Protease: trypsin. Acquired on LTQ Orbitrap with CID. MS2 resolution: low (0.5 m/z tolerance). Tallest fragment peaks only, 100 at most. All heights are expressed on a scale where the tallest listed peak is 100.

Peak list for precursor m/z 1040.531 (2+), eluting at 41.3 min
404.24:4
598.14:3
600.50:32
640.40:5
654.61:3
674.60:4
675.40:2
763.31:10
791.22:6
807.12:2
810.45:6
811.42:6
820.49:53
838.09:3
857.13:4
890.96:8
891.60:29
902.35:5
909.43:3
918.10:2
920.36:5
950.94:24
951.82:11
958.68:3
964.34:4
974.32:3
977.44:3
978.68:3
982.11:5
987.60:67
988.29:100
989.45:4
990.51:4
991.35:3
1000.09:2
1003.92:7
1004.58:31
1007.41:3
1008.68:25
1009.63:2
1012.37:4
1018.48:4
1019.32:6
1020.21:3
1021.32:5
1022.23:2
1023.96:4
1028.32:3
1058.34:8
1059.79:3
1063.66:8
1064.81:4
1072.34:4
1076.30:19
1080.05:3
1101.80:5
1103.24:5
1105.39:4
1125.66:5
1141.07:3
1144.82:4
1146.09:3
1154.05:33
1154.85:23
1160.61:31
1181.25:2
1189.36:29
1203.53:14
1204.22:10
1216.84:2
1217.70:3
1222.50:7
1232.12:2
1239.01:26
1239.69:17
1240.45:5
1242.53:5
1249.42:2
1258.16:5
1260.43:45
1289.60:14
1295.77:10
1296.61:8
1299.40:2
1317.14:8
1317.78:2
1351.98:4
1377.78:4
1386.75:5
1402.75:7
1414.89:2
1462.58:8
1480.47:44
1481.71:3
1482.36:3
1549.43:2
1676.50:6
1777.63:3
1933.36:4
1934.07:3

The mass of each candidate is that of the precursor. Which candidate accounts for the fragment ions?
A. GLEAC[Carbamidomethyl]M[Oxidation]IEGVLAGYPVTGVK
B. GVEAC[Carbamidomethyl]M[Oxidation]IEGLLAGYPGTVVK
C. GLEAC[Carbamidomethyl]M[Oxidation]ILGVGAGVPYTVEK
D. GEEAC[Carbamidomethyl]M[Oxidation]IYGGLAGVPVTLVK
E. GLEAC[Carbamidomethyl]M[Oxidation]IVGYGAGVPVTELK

Select A (GLEAC[Carbamidomethyl]M[Oxidation]IEGVLAGYPVTGVK). Series b and y, matched ions: 24 for A, 12 for B, 8 for C, 4 for D and 9 for E.

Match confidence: 99%
Fragment annotation:
- 404.24: y4
- 600.50: y6
- 763.31: y7
- 791.22: b7
- 820.49: y8
- 891.60: y9
- 902.35: b8-18
- 920.36: b8
- 977.44: b9
- 1004.58: y10
- 1058.34: b10-18
- 1076.30: b10
- 1160.61: y12
- 1189.36: b11
- 1242.53: b12-18
- 1260.43: b12
- 1289.60: y13
- 1299.40: b13-18
- 1402.75: y14
- 1462.58: b14-18
- 1480.47: b14
- 1777.63: b17